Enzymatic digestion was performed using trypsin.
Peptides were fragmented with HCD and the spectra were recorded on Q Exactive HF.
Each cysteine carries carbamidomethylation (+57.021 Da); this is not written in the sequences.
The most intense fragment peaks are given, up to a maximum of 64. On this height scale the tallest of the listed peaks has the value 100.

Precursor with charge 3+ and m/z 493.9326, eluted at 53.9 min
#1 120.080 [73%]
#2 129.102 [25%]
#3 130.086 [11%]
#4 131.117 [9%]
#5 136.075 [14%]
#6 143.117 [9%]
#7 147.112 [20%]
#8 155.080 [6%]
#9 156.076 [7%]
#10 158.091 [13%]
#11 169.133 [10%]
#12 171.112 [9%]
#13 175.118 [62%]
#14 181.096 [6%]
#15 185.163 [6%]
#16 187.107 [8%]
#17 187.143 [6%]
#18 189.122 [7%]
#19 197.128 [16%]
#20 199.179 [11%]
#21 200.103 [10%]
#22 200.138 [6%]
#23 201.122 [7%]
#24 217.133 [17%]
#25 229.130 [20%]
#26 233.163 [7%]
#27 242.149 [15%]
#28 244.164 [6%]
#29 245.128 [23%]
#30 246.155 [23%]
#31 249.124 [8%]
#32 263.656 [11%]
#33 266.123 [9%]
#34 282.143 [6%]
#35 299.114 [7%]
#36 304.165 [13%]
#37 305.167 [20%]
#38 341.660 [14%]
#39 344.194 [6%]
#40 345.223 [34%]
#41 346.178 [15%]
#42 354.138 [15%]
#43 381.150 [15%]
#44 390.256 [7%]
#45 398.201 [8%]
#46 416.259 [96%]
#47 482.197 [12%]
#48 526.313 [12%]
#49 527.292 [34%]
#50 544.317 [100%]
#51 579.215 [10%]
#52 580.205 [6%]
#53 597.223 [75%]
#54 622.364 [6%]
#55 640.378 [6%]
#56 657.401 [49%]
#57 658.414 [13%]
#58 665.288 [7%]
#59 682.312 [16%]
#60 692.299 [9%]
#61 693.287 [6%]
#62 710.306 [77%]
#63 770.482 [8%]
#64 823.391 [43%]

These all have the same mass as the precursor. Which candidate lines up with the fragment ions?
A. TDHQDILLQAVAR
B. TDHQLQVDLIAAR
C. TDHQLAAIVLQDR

A, that is, TDHQDILLQAVAR. The b and y ions that match come to 13 for A, 4 for B and 3 for C.

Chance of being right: 99%
Annotated peaks:
544.317,y5+
416.259,y4+
710.306,b6+
597.223,b5+
175.118,y1+
657.401,y6+
823.391,b7+
527.292,y5-NH3+
345.223,y3+
246.155,y2+
229.130,y2-NH3+
682.312,a6+
354.138,b3+
381.150,int(DHQ)
242.149,int(LQ)
158.091,y1-NH3+
482.197,b4+
579.215,b5-H2O+
200.103,int(QA)
143.117,int(AV-CO)
692.299,b6-H2O+
171.112,int(AV)
266.123,int(HQ)
770.482,y7+
299.114,b5++
693.287,b6-NH3+
640.378,y6-NH3+